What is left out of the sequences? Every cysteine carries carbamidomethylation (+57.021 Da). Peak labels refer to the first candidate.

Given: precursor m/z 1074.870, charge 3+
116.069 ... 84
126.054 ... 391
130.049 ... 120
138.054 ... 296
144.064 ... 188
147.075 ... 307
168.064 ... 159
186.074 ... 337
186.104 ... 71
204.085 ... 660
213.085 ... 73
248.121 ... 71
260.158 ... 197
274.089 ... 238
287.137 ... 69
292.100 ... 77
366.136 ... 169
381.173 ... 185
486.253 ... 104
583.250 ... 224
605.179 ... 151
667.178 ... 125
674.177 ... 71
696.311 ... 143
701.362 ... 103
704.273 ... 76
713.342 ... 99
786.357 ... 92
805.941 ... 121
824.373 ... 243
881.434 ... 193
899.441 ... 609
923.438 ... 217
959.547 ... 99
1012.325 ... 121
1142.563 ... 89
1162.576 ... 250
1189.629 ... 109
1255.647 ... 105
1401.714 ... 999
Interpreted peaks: 147.08 y_1, 260.16 y_2, 959.55 y_8, 1189.63 y_10, 1401.71 y_12, 701.36 y_12^2+, 1162.58 y_21^2+, 786.36 b_7, 899.44 b_8, 130.05 y_1-NH3, 881.43 b_8-H2O, 381.17 int PPAD, 486.25 int KEDI
First choice: EGVQKEDIPPADLSDQVPDTESETRILLQ
ID confidence: 0.90
Modified residues: none | Bonds covered: 7 of 28 | Organism: Homo sapiens | Precursor neutral mass: 3221.588 Da | Residues whose order the peaks leave open: E1-D7, P9-V17, P18-D19, T20-E21, S22-L27

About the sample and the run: In terms of species, the sample is from Homo sapiens. Peptides were fragmented with HCD.